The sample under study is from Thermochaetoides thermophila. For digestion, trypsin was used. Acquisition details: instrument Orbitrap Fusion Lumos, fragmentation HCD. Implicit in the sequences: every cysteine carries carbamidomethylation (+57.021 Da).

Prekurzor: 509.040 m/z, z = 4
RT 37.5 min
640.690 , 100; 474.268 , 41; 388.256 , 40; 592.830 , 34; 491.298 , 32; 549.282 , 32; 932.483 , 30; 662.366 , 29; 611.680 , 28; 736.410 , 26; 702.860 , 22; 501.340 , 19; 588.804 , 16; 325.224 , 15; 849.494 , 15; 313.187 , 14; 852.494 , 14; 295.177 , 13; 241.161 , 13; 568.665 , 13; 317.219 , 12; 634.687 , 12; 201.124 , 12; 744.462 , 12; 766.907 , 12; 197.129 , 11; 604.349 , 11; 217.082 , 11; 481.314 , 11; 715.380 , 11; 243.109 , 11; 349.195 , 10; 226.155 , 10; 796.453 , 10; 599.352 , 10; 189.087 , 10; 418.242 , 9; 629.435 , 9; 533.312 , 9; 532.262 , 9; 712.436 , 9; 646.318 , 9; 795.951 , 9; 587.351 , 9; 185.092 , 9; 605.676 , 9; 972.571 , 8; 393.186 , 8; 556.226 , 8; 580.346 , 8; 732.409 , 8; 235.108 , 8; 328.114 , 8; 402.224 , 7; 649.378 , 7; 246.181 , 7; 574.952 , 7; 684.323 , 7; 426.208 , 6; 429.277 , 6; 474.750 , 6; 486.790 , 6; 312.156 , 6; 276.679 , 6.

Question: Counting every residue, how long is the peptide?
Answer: Number of residues: 18.

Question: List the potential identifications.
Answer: LSELLRHPDDLDKIAGLK
Reliability: 0.99

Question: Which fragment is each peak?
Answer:
internal SE-CO: 189.087
b2+: 201.124
internal SE: 217.082
b3-H2O+: 312.156
y3+: 317.219
internal PDD: 328.114
y4+: 388.256
y8++: 429.277
y9++: 486.790
y5+: 501.340
internal PDDLD: 556.226
y15+++: 568.665
b10++: 588.804
y11++: 592.830
y16+++: 611.680
y6+: 629.435
y17+++: 640.690
internal PDDLDK: 684.323
b12++: 702.860
b6+: 712.436
y7+: 744.462
b13++: 766.907
y14++: 795.951
y14++ 13C: 796.453
b7+: 849.494
y15++: 852.494
y9+: 972.571
Likely co-fragmented peptide: GANLLMSVGR, charge 2, m/z 509.28; its peaks: b3+ 243.109, y4+ 418.242, y5+ 549.282, y6+ 662.366